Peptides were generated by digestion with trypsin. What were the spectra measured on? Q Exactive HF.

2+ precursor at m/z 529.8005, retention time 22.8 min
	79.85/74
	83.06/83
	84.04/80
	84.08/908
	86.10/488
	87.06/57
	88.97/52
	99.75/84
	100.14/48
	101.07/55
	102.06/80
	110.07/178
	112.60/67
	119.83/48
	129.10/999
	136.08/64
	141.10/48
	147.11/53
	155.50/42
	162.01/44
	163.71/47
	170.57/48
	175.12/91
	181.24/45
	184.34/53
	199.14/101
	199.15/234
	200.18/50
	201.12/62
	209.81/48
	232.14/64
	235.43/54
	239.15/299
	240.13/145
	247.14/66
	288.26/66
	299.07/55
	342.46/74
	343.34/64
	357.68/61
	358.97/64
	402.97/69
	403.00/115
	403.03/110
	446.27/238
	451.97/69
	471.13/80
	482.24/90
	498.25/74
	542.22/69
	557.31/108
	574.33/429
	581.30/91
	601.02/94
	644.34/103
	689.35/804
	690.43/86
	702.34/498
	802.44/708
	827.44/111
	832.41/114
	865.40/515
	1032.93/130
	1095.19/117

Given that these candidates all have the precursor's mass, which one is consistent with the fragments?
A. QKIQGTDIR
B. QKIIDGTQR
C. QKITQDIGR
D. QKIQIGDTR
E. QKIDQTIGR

Result: E, QKIDQTIGR.

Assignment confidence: 99%
Peaks accounted for: 84.04 imm Q-NH3, 84.08 imm K-NH3, 86.10 imm L/I, 101.07 a(1), 175.12 y(1), 232.14 y(2), 239.15 b(2)-H2O, 240.13 b(2)-NH3, 446.27 y(4), 557.31 y(5)-NH3, 574.33 y(5), 689.35 y(6), 802.44 y(7)